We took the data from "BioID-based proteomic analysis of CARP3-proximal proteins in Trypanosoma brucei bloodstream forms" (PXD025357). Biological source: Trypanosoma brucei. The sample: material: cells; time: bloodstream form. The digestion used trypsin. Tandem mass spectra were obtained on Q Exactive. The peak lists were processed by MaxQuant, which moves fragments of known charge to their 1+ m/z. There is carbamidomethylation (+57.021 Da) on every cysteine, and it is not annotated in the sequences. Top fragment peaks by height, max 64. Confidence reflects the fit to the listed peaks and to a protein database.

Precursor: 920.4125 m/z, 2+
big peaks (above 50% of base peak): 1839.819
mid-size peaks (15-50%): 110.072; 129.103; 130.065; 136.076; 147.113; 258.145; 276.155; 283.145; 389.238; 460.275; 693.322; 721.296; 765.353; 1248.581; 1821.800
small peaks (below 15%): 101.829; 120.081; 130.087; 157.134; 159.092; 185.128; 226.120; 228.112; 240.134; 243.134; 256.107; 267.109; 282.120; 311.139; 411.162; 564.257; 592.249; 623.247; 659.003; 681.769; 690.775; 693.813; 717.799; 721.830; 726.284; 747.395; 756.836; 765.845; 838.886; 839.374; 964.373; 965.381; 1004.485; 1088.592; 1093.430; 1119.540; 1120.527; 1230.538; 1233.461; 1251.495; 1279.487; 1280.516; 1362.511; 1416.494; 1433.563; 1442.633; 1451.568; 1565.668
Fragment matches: 110.072: imm H, 120.081: imm F, 129.103: y(1)-H2O+, 130.087: y(1)-NH3+, 136.076: imm Y, 147.113: y(1)+, 157.134: int. AI-CO, 159.092: imm W, 185.128: int. AI, 243.134: int. IE, 258.145: y(2)-H2O+, 267.109: int. HE, 276.155: y(2)+, 282.120: int. SGH, 283.145: a(2)+, 311.139: b(2)+, 389.238: y(3)+, 411.162: int. SGHE, 460.275: y(4)+, 564.257: a(5)+, 592.249: b(5)+, 681.769: b(11)-H2O++, 690.775: b(11)++, 693.322: y(11)++, 721.296: b(6)+, 721.830: y(12)++, 726.284: b(12)++, 747.395: y(6)+, 756.836: y(13)-NH3++, 765.353: y(13)++, 838.886: y(14)++, 964.373: b(8)+, 965.381: b(8)+ M+1, 1093.430: b(9)+, 1119.540: y(9)+, 1248.581: y(10)+, 1279.487: b(10)+, 1433.563: b(12)-H2O+, 1442.633: y(12)+, 1451.568: b(12)+, 1839.819: p+
Top hit: YFSGHENEQ(deam)WTAIEK
How sure: strong, 90%
Also possible: YFSGHEN(deam)EQWTAIEK [very weak, 5%]
Modified residues: deamidation on Q9
Explained intensity: 85%
Protein: Variant surface glycoprotein MITAT 1.2 (P26332)